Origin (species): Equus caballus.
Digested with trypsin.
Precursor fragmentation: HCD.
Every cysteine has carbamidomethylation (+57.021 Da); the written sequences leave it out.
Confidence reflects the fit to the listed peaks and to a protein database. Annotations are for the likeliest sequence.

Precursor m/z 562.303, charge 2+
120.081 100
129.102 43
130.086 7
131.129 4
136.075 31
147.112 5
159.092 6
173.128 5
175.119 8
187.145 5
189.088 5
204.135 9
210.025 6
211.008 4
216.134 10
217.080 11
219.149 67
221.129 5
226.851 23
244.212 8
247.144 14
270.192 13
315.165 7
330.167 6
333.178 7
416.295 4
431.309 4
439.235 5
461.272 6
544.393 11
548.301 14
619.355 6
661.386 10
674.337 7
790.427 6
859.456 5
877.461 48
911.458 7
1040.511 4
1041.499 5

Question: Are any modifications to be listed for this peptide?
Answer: No.

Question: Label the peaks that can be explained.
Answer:
m/z 147.112: y1
m/z 204.135: y2
m/z 333.178: y3
m/z 461.272: y4
m/z 548.301: y5
m/z 661.386: y6
m/z 790.427: y7
m/z 877.461: y8
m/z 439.235: y8(2+)
m/z 247.144: b2
m/z 129.102: y1-18
m/z 130.086: y1-17
m/z 315.165: y3-18
m/z 859.456: y8-18
m/z 219.149: a2
m/z 189.088: internal-SE-28
m/z 216.134: internal-SK
m/z 217.080: internal-SE
m/z 330.167: internal-SEL
m/z 120.081: imm(F)

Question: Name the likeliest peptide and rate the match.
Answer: FVSELSKEGK (confident)